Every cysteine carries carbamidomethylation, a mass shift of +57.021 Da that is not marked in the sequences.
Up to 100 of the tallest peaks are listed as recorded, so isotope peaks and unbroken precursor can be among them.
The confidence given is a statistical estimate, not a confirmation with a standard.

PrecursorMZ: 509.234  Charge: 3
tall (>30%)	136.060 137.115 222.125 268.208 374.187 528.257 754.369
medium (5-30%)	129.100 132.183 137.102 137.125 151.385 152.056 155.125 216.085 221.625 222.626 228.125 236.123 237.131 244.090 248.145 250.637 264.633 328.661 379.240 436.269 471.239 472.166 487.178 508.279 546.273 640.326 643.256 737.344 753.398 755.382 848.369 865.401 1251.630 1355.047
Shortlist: no confident match
Observed mass: 1524.680 Da

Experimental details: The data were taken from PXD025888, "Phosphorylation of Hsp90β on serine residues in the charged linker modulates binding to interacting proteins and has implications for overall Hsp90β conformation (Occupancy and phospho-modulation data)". The material is from Homo sapiens. The peptides were measured on Orbitrap Fusion.